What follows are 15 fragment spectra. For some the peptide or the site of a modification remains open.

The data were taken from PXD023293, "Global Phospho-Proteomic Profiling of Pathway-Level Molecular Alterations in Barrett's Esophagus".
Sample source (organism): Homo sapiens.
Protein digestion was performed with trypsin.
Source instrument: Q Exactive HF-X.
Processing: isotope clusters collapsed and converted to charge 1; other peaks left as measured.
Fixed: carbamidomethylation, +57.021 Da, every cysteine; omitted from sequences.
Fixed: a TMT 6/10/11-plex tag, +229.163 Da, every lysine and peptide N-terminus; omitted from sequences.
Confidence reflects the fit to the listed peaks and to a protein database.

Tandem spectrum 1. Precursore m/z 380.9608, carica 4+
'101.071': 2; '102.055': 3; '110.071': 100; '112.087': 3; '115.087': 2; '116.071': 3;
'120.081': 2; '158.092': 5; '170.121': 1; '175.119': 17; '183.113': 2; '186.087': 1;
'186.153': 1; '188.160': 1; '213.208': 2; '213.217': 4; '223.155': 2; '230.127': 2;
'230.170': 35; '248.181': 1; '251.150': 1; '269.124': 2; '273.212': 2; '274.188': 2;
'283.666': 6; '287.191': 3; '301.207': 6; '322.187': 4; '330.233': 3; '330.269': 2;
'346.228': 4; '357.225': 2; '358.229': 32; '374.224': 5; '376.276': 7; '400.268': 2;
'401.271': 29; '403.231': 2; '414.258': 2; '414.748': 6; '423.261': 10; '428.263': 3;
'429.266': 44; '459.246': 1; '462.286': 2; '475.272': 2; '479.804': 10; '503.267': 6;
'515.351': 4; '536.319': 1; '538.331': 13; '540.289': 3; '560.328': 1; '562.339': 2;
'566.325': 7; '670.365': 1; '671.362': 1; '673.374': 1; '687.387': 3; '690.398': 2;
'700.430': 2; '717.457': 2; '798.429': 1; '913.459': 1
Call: GSESDKHFR
Probability: 99%
Matched peaks: immonium E 102.055; immonium H 110.071; immonium R-NH3 112.087; immonium F 120.081; y_1-NH3 158.092; y_1 175.119; y_3^2 230.127; cleaved tag 230.170; b_1 287.191; y_2 322.187; a_2 346.228; b_2 374.224; y_3 459.246; a_3 475.272; b_3 503.267; SDK internal 560.328

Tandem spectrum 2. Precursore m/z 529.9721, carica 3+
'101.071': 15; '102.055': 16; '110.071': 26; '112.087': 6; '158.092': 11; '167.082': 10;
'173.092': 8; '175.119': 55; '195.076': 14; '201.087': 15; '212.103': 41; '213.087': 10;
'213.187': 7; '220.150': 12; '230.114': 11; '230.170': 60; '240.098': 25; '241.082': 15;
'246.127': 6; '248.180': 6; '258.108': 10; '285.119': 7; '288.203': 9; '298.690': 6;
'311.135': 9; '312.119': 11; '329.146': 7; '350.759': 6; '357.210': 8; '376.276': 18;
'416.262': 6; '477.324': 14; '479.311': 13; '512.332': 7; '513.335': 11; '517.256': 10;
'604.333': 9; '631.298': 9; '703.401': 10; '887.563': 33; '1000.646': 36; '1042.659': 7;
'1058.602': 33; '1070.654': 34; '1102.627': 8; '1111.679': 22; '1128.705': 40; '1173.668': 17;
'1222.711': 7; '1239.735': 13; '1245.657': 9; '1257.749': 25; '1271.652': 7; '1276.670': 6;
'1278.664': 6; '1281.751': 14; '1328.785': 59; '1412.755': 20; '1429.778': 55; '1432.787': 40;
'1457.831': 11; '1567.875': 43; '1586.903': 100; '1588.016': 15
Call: LKQENPNMR
Probability: 90%
Matched peaks: immonium Q 101.071; immonium E 102.055; immonium R-NH3 112.087; y_1-NH3 158.092; y_1 175.119; cleaved tag 230.170; b_2^2 350.759; b_4^2 479.311; y_4 517.256; y_5 631.298; y_8 1245.657

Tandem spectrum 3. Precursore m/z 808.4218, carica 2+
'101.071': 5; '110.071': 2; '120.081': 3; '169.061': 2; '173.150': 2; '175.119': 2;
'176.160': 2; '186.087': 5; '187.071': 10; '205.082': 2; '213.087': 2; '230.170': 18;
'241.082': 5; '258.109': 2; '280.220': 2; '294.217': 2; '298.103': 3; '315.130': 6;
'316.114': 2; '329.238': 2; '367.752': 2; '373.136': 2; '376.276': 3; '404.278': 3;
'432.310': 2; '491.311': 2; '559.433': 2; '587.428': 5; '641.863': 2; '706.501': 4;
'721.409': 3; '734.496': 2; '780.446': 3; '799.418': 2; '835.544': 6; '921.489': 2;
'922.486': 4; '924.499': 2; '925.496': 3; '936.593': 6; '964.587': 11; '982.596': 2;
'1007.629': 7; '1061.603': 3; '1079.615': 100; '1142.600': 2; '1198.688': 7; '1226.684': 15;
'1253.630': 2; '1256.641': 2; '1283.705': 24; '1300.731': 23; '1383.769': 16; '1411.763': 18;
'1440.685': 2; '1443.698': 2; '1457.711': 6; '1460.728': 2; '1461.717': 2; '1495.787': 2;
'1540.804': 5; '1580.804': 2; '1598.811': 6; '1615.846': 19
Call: KFTEDFGQEG
Probability: 99%
Matched peaks: immonium Q 101.071; immonium F 120.081; GQ internal 186.087; y_2-H2O 187.071; y_2 205.082; cleaved tag 230.170; QE internal 258.109; y_3-H2O 315.130; y_3-NH3 316.114; y_4-NH3 373.136; a_1 559.433; b_1 587.428; a_2 706.501; b_2 734.496; precursor-H2O^2 799.418; b_3 835.544; a_4 936.593; b_4 964.587; b_5-H2O 1061.603; b_5 1079.615; a_6 1198.688; b_6 1226.684; b_7 1283.705; a_8 1383.769; b_8 1411.763; b_9 1540.804; precursor 1615.846

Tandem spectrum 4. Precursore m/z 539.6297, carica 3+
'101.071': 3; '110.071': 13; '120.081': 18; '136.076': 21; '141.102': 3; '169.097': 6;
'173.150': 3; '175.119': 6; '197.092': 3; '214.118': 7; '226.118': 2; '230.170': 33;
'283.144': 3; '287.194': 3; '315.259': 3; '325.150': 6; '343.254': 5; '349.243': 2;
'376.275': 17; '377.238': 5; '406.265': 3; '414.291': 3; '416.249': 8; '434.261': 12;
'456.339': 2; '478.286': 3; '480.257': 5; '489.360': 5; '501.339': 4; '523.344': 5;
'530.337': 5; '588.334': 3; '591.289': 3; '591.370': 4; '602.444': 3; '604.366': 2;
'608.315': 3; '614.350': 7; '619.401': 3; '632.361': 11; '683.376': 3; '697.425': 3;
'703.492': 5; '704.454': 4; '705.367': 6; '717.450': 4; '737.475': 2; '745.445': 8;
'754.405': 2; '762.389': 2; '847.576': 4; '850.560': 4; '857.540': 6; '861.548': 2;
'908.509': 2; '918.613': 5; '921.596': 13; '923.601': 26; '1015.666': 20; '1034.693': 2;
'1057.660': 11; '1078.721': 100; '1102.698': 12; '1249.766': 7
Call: WLPAGTGPQAFSR
Probability: 90%
Matched peaks: immonium Q 101.071; immonium F 120.081; y_1 175.119; cleaved tag 230.170; b_1 416.249; y_4 480.257; a_2 501.339; y_5-NH3 591.289; y_5 608.315; b_4 697.425; y_6 705.367; y_7 762.389

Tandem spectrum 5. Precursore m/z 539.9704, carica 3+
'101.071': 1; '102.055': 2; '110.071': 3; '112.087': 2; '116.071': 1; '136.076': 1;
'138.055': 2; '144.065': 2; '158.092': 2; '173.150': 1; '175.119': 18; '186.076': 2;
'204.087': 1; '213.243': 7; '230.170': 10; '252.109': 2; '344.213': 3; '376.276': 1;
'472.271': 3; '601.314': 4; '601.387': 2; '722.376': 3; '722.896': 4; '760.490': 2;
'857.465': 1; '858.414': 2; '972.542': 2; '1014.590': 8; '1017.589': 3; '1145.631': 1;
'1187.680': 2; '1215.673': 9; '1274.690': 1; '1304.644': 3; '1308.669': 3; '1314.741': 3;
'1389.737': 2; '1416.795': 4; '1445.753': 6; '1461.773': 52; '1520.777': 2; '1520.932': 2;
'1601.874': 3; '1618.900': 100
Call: NQEQEKVER
Probability: 99%
Matched peaks: immonium Q 101.071; immonium E 102.055; immonium R-NH3 112.087; y_1-NH3 158.092; y_1 175.119; cleaved tag 230.170; b_1 344.213; b_2 472.271; b_3 601.314; y_4 760.490; b_5 858.414; y_6 1017.589; a_6 1187.680; b_6 1215.673; y_8 1274.690; b_7 1314.741

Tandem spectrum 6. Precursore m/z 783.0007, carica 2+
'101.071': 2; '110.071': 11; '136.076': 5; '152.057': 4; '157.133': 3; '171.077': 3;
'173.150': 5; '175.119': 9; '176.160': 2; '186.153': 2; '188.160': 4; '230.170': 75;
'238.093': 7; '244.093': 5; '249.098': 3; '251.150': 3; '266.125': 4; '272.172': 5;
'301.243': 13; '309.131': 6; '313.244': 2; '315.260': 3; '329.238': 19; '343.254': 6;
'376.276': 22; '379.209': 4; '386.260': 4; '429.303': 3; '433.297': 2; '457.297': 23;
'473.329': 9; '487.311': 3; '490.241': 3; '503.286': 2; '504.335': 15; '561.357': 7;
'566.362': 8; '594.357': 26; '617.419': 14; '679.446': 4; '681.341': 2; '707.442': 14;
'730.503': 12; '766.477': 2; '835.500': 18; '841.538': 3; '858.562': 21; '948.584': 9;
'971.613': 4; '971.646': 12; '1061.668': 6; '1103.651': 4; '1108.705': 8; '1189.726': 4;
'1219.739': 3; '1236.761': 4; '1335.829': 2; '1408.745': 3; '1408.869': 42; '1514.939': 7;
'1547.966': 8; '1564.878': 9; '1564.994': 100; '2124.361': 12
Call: VQHIQLLQK
Probability: 99%
Matched peaks: immonium Q 101.071; immonium H 110.071; cleaved tag 230.170; HI internal 251.150; QH internal 266.125; a_1 301.243; b_1 329.238; y_1 376.276; QHI internal 379.209; a_2 429.303; b_2 457.297; y_2-NH3 487.311; y_2 504.335; a_3 566.362; b_3 594.357; y_3 617.419; a_4 679.446; b_4 707.442; y_4 730.503; b_5 835.500; y_5-NH3 841.538; y_5 858.562; b_6 948.584; y_6 971.646; b_7 1061.668; y_7 1108.705; b_8 1189.726; y_8-NH3 1219.739; y_8 1236.761; precursor 1564.994

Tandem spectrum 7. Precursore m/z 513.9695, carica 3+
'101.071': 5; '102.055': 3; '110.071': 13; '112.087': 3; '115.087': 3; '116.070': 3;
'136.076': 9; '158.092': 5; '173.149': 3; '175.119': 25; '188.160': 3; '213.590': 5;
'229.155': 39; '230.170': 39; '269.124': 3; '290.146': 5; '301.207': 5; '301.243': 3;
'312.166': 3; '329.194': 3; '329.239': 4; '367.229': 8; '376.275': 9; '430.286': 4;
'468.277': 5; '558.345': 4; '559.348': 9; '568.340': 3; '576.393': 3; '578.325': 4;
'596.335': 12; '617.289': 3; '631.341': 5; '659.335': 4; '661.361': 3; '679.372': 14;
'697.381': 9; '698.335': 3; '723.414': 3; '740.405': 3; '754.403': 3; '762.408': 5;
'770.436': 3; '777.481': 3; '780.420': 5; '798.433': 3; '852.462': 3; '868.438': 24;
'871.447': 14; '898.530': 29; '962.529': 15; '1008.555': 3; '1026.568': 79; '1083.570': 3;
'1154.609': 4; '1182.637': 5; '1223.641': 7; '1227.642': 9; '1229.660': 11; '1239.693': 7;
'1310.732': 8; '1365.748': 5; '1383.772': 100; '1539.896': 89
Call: ASCVCKK
Probability: 75%
Matched peaks: cleaved tag 230.170; b_1 301.207; y_1 376.275; y_6 1239.693; precursor 1539.896

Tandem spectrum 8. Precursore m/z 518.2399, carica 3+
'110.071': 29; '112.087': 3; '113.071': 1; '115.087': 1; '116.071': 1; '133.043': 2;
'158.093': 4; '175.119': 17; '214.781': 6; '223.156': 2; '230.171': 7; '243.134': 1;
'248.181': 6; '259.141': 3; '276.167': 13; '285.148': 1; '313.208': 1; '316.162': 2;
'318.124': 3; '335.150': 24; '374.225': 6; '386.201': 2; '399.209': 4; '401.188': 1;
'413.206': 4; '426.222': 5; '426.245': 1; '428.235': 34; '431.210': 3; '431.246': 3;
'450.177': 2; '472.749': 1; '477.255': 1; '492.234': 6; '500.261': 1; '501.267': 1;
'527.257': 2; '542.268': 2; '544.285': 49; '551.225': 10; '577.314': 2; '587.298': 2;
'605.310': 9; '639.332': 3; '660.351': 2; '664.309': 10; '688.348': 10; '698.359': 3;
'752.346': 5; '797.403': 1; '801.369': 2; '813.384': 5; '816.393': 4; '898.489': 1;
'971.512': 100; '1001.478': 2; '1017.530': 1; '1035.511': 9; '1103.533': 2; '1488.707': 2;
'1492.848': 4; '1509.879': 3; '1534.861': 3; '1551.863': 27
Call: SNSSM[+15.9949]HITDCR
Probability: 99%
Matched peaks: immonium H 110.071; immonium R-NH3 112.087; immonium C(cam) 133.043; y_1-NH3 158.093; y_1 175.119; cleaved tag 230.171; y_2-NH3 318.124; y_2 335.150; y_6^2 401.188; b_2 431.246; y_3 450.177; y_4 551.225; a_4 577.314; b_4-H2O 587.298; b_4 605.310; y_5 664.309; b_5-CH4SO 688.348; b_5 752.346; y_6 801.369; b_8 1103.533

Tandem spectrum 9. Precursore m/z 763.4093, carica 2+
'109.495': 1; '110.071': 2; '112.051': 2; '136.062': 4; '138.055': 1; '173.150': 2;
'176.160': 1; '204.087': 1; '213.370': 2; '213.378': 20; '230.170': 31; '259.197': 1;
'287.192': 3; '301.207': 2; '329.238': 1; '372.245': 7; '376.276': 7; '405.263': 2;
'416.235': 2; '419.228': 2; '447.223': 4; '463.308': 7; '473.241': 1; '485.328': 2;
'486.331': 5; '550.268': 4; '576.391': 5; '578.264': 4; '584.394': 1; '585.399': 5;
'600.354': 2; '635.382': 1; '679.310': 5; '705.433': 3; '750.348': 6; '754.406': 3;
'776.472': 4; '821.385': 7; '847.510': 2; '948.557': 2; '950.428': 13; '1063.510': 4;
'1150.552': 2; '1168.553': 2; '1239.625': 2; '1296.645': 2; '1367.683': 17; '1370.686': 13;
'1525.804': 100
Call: GCMTAAEISK
Probability: 99%
Matched peaks: cleaved tag 230.170; a_1 259.197; b_1 287.192; y_1 376.276; a_2 419.228; b_2 447.223; y_2 463.308; a_3 550.268; y_3 576.391; b_3 578.264; b_4 679.310; y_4 705.433; b_5 750.348; precursor-H2O^2 754.406; y_5 776.472; b_6 821.385; y_6 847.510; y_7 948.557; b_7 950.428; b_8 1063.510; b_9 1150.552; y_9 1239.625; precursor 1525.804

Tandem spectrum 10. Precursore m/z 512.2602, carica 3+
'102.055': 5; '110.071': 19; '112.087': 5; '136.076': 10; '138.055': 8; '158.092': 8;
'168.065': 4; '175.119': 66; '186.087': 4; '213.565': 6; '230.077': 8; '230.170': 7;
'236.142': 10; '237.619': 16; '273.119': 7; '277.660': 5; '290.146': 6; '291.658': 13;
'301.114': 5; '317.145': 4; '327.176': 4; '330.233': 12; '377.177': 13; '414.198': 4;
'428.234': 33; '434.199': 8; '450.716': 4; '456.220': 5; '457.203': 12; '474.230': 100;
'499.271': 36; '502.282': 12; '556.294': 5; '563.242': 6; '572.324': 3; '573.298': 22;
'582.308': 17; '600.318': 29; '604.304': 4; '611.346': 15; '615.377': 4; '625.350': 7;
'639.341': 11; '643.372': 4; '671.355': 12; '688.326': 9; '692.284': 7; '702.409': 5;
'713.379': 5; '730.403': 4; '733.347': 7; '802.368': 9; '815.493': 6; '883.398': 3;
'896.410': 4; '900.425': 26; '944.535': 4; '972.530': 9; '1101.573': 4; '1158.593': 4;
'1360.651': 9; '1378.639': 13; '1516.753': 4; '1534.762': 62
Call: RQESLEEGSDR
Probability: 98%
Matched peaks: immonium E 102.055; immonium R-NH3 112.087; y_1-NH3 158.092; y_1 175.119; cleaved tag 230.170; y_2-NH3 273.119; y_2 290.146; y_3 377.177; y_4 434.199; y_5 563.242; a_3 615.377; b_3 643.372; y_6 692.284; a_4 702.409; b_4-NH3 713.379; b_4 730.403; a_6 944.535; b_6 972.530; b_7 1101.573; b_8 1158.593; b_10 1360.651; precursor 1534.762

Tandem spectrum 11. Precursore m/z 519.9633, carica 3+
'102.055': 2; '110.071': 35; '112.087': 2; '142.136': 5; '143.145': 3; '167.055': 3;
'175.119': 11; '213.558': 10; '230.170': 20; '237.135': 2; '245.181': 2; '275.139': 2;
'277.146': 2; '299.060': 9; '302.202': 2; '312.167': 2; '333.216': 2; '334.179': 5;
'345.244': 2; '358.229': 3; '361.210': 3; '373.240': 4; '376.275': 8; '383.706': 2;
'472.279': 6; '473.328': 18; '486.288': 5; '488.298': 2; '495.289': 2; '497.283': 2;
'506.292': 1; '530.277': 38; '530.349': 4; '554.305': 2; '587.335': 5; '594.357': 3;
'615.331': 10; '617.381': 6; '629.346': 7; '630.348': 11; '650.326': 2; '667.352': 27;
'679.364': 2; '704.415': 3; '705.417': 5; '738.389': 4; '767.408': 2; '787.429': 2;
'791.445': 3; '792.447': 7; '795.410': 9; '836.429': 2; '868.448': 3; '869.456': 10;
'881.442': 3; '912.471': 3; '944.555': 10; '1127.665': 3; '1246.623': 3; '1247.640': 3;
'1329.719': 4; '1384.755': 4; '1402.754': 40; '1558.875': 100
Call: GAAGEPGKAGER
Probability: 90%
Matched peaks: immonium E 102.055; immonium R-NH3 112.087; y_1 175.119; cleaved tag 230.170; b_2 358.229; y_7^2 472.279; b_4 486.288; a_5 587.335; b_5 615.331

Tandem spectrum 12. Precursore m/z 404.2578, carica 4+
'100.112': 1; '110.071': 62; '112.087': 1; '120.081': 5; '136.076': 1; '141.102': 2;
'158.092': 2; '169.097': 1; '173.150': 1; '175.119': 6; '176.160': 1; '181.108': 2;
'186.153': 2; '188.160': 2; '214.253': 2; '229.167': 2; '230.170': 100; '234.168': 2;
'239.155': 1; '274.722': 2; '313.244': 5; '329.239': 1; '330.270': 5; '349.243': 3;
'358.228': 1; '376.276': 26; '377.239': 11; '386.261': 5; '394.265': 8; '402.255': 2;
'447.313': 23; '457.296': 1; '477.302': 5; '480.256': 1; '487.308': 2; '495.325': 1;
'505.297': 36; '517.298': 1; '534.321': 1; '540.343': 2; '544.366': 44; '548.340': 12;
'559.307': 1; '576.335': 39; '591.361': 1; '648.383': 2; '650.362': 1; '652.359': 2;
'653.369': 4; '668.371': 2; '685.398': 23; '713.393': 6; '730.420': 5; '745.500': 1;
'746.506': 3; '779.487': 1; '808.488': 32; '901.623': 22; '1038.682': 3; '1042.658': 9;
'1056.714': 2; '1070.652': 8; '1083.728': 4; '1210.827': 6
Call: FQAHKPAK
Probability: 99%
Matched peaks: immonium H 110.071; immonium F 120.081; PA-CO internal 141.102; PA internal 169.097; cleaved tag 230.170; a_1 349.243; y_1 376.276; b_1 377.239; y_2 447.313; a_2 477.302; HK internal 495.325; b_2 505.297; y_3 544.366; a_3 548.340; b_3-NH3 559.307; b_3 576.335; a_4 685.398; b_4 713.393; y_4 901.623; y_5 1038.682; a_5 1042.658; b_5 1070.652

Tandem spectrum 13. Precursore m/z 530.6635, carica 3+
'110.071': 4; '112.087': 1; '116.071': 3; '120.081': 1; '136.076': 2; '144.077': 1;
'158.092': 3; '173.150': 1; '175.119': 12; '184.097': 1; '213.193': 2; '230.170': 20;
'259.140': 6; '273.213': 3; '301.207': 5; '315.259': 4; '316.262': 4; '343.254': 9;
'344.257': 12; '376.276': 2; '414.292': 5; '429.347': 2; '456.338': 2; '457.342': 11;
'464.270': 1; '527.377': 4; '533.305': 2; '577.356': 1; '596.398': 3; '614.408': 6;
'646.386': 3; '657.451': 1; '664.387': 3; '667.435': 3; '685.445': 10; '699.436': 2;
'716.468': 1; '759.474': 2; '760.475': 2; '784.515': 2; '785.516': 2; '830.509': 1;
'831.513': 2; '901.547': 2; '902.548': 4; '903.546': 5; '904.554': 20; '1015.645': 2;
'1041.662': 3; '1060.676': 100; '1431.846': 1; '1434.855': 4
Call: SFISPIPSKR
Probability: 90%
Matched peaks: immonium R-NH3 112.087; immonium F 120.081; y_1-NH3 158.092; y_1 175.119; cleaved tag 230.170; b_2 464.270; b_3 577.356; b_4 664.387; y_4-NH3 699.436; y_4 716.468

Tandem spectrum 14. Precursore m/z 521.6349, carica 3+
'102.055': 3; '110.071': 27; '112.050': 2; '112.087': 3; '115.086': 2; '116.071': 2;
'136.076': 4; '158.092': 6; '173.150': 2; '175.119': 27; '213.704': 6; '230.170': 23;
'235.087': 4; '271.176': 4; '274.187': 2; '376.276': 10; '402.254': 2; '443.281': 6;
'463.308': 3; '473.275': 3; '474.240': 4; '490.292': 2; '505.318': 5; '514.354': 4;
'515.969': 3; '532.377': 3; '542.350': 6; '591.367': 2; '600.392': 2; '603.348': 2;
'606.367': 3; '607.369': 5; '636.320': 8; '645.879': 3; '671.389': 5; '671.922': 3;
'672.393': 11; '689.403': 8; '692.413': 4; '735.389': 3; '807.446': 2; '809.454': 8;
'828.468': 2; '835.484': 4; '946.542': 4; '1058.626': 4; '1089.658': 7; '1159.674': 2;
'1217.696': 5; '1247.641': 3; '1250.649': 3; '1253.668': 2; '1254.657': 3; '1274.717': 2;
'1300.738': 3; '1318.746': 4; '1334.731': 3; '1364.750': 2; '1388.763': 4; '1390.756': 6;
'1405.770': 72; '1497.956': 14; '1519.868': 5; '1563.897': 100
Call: EDKNLTGTAR
Probability: 90%
Matched peaks: immonium E 102.055; immonium R-NH3 112.087; y_1-NH3 158.092; y_1 175.119; cleaved tag 230.170; b_4^2 473.275; b_2 474.240; b_5 1058.626; y_8 1089.658; b_6 1159.674

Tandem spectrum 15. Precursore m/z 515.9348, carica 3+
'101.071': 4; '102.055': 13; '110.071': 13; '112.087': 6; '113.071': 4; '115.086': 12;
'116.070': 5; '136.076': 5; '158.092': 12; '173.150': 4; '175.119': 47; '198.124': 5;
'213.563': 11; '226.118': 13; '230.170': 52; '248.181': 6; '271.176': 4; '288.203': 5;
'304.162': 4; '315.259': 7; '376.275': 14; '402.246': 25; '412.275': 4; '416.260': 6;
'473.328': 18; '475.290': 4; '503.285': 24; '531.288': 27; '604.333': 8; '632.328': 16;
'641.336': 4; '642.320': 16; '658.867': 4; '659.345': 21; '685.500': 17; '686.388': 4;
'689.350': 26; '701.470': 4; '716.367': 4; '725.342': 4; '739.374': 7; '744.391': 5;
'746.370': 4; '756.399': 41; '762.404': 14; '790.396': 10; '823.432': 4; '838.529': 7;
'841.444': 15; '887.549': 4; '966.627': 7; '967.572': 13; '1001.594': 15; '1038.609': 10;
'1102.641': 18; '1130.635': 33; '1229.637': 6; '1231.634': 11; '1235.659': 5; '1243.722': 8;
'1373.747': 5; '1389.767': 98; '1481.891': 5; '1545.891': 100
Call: LCEGTPQEGGLR
Probability: 99%
Matched peaks: immonium Q 101.071; immonium E 102.055; immonium R-NH3 112.087; y_1-NH3 158.092; y_1 175.119; cleaved tag 230.170; y_2-NH3 271.176; y_2 288.203; a_1 315.259; y_4 402.246; a_2 475.290; b_2 503.285; y_5 531.288; a_3 604.333; b_3 632.328; y_6-H2O 641.336; y_6-NH3 642.320; y_6 659.345; b_4 689.350; y_7-NH3 739.374; y_7 756.399; a_5 762.404; b_5 790.396